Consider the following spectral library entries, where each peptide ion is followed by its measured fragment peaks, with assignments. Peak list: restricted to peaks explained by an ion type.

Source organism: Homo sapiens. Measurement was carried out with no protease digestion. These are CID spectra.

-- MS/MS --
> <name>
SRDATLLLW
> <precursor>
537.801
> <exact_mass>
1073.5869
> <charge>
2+
m/z | rel. int. | annotation
:-: | :-: | :-:
870.504 | 999 | b_8+
757.420 | 363 | b_7+
739.411 | 16 | b_7-H2O+
644.336 | 100 | b_6+
435.755 | 130 | b_8++
431.265 | 50 | y_3+
430.204 | 12 | b_4+
426.750 | 109 | b_8-H2O++
379.214 | 22 | b_7++
318.181 | 211 | y_2+
205.097 | 218 | y_1+
Reliability: 0.99

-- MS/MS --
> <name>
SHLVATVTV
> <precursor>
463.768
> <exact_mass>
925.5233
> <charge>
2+
m/z | rel. int. | annotation
:-: | :-: | :-:
809.451 | 515 | b_8+
791.442 | 51 | b_8-H2O+
708.404 | 817 | b_7+
690.394 | 217 | b_7-H2O+
684.430 | 57 | y_7-H2O+
609.335 | 211 | b_6+
508.287 | 130 | b_5+
490.286 | 81 | y_5+
419.250 | 79 | y_4+
405.229 | 999 | b_8++
396.224 | 258 | b_8-H2O++
354.705 | 33 | b_7++
338.182 | 52 | b_3+
318.202 | 139 | y_3+
300.191 | 49 | y_3-H2O+
225.098 | 64 | b_2+
219.134 | 587 | y_2+
201.123 | 90 | y_2-H2O+
Reliability: 0.99

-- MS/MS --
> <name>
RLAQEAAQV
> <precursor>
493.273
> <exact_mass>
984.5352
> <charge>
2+
m/z | rel. int. | annotation
:-: | :-: | :-:
868.466 | 170 | b_8+
740.405 | 480 | b_7+
669.368 | 400 | b_6+
645.320 | 34 | y_6+
598.332 | 92 | b_5+
469.288 | 62 | b_4+
434.736 | 999 | b_8++
426.222 | 184 | b_8-NH3++
425.731 | 54 | b_8-H2O++
388.218 | 41 | y_4+
370.706 | 712 | b_7++
362.192 | 116 | b_7-NH3++
361.702 | 29 | b_7-H2O++
341.230 | 26 | b_3+
335.187 | 38 | b_6++
317.181 | 53 | y_3+
300.155 | 52 | y_3-NH3+
246.145 | 100 | y_2+
229.117 | 61 | y_2-NH3+
228.134 | 112 | y_2-H2O+
Reliability: 0.99

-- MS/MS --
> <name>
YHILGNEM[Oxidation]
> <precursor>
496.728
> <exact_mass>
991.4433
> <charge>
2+
m/z | rel. int. | annotation
:-: | :-: | :-:
827.403 | 999 | b_7+
810.380 | 172 | b_7-NH3+
809.396 | 138 | b_7-H2O+
698.361 | 496 | b_6+
681.334 | 156 | b_6-NH3+
584.319 | 185 | b_5+
579.243 | 323 | y_5+
527.297 | 756 | b_4+
466.160 | 545 | y_4+
464.730 | 133 | precursor-CH4SO++
449.133 | 159 | y_4-NH3+
448.150 | 142 | y_4-H2O+
414.213 | 483 | b_3+
409.138 | 92 | y_3+
398.240 | 189 | int. ILGN
301.129 | 208 | b_2+
295.095 | 271 | y_2+
277.085 | 357 | y_2-H2O+
166.053 | 326 | y_1+
Reliability: 0.99

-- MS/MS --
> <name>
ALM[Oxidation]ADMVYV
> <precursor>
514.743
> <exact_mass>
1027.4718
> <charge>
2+
m/z | rel. int. | annotation
:-: | :-: | :-:
939.433 | 39 | y_8-H2O+
911.400 | 999 | b_8+
844.355 | 29 | y_7+
748.336 | 995 | b_7+
730.327 | 21 | b_7-H2O+
697.321 | 19 | y_6+
684.339 | 17 | b_7-CH4SO+
649.268 | 179 | b_6+
626.285 | 17 | y_5+
518.228 | 17 | b_5+
493.249 | 19 | y_4-H2O+
482.744 | 14 | precursor-CH4SO++
403.200 | 19 | b_4+
394.179 | 24 | int. MVY
380.217 | 101 | y_3+
332.164 | 19 | b_3+
281.149 | 564 | y_2+
263.139 | 31 | y_2-H2O+
185.128 | 19 | b_2+
157.133 | 15 | a_2+
Reliability: 0.95

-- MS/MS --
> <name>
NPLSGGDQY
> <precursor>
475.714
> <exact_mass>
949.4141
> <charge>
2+
m/z | rel. int. | annotation
:-: | :-: | :-:
769.347 | 999 | b_8+
752.325 | 64 | b_8-NH3+
751.331 | 65 | b_8-H2O+
641.289 | 210 | b_7+
626.242 | 80 | y_6+
623.279 | 64 | b_7-H2O+
609.214 | 49 | y_6-NH3+
539.211 | 45 | y_5+
526.262 | 36 | b_6+
522.183 | 38 | y_5-NH3+
412.219 | 81 | b_4+
408.139 | 25 | y_3-NH3+
325.187 | 94 | b_3+
310.139 | 22 | y_2+
293.113 | 201 | y_2-NH3+
292.128 | 20 | y_2-H2O+
212.102 | 25 | b_2+
182.081 | 376 | y_1+
136.076 | 38 | imm Y
Reliability: 0.98